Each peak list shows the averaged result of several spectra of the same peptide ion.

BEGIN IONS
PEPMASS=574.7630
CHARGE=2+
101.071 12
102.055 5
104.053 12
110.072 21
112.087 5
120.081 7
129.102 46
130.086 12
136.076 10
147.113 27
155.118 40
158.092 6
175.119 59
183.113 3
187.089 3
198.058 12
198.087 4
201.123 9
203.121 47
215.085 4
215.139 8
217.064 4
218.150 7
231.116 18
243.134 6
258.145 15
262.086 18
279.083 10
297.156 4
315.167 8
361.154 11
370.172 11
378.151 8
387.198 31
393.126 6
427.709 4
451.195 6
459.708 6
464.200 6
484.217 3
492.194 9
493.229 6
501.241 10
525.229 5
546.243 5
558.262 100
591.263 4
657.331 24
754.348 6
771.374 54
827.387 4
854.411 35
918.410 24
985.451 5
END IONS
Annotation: {"M immonium": 104.053, "R-NH3 immonium": 112.087, "y1-NH3+": 158.092, "y1+": 175.119, "a2+": 203.121, "b2+": 231.116, "int. M(ox)N": 262.086, "int. MM(ox)": 279.083, "int. M(ox)NV": 361.154, "y3-NH3+": 370.172, "b3+": 378.151, "y3+": 387.198, "int. MM(ox)N": 393.126, "y8-CH4SO++": 427.709, "y8-NH3++": 451.195, "y8++": 459.708, "a4+": 464.200, "y4-NH3+": 484.217, "b4+": 492.194, "y9-CH4SO++": 493.229, "y4+": 501.241, "y9++": 525.229, "y5+": 558.262, "b5+": 591.263, "y6+": 657.331, "y7-NH3+": 754.348, "y7+": 771.374, "y8-CH4SO+": 854.411, "y8+": 918.410, "y9-CH4SO+": 985.451}
Best hit: VMM(ox)NVGNPDR
Assignment confidence: 0.99
Close rivals: none found
Intensity explained: 67%; Cleavages seen: 8 of 9; From protein: Phosphoenolpyruvate synthase (ppsA, P23538); Location: 486-495; Species: Escherichia coli; Order not shown by the fragments: P8-D9

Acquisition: The material is from Escherichia coli. How were the ions fragmented? By HCD.